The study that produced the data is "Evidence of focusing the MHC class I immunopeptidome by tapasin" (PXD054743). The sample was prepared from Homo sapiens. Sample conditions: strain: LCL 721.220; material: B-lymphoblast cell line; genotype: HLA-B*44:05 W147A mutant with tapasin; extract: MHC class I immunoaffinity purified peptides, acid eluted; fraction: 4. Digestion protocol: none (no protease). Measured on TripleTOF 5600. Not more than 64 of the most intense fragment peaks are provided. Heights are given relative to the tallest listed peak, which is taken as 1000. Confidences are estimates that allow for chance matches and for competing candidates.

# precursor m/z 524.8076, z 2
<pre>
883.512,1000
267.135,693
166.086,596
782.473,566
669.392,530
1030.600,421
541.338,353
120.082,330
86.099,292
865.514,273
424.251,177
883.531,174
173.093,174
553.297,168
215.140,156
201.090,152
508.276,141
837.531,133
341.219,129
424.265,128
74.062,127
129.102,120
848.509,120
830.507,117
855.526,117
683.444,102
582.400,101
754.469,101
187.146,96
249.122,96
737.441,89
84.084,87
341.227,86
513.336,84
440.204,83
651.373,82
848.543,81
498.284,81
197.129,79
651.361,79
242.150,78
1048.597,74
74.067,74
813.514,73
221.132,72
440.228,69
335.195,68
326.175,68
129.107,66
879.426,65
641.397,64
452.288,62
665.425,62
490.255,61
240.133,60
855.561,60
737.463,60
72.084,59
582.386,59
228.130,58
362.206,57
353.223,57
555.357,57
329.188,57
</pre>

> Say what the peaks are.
{"74.062": "T immonium", "86.099": "L/I immonium", "120.082": "F immonium", "166.086": "y1", "173.093": "a2", "187.146": "int. LT-CO", "197.129": "int. LT-H2O", "201.090": "b2", "215.140": "int. LT", "228.130": "int. VQ", "242.150": "int. QL", "249.122": "y2-H2O", "267.135": "y2", "329.188": "b3", "335.195": "b6++", "341.219": "int. LVQ", "362.206": "y3-H2O", "424.251": "b4-H2O", "490.255": "y4-H2O", "508.276": "y4", "513.336": "a5", "541.338": "b5", "641.397": "a6", "651.373": "b6-H2O", "669.392": "b6", "782.473": "b7", "830.507": "y7-H2O", "848.509": "y7", "855.526": "a8", "865.514": "b8-H2O", "883.531": "b8", "1048.597": "precursor"}

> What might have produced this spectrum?
AEKLVQLTF, firm

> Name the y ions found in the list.
y1, y2, y4 and y7.

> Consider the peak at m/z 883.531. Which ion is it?
At m/z 883.531: b8, corresponding to the first 8 residues (AEKLVQLT), charge 1+.

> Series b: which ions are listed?
b2, b3, b5, b6, b7 and b8.